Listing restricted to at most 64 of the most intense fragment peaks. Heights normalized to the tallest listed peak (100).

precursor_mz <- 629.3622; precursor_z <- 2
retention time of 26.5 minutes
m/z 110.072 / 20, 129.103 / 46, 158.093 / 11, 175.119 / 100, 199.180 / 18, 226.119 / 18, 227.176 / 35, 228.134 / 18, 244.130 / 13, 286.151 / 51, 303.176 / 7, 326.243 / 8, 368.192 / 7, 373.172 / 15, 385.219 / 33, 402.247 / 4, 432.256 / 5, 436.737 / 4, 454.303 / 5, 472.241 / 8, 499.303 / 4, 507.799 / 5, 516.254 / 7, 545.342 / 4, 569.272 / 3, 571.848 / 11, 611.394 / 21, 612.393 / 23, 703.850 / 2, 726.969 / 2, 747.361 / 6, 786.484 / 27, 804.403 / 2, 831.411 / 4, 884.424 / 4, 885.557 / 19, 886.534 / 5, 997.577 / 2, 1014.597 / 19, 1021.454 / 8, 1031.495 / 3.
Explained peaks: [(175.119, "y1+ +R"), (432.256, "y3+ +KE"), (545.342, "y4+ +L"), (786.484, "y6+ +IQ"), (885.557, "y7+ +V"), (1014.597, "y8+ +E"), (507.799, "y8++"), (571.848, "y9++ +K"), (244.130, "b2+ +DK"), (373.172, "b3+ +E"), (472.241, "b4+ +V"), (158.093, "y1-NH3+"), (286.151, "y2-H2O+"), (997.577, "y8-NH3+"), (226.119, "b2-H2O+"), (454.303, "internal VIQL")]
Call: DKEVIQLKER - 99%
Formula: C54H96N16O18
Theoretical neutral mass: 1256.7089 Da
Explained intensity: 51%
Neutral mass: 1256.710 Da

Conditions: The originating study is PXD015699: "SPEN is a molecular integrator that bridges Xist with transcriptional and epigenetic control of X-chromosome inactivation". The biological material was derived from Mus musculus. The sample: material: nuclear extract; extract: GFP-trap immunoprecipitate. Enzymatic digestion was performed using trypsin. The spectra come from Q Exactive HF-X, and fragmentation was by HCD.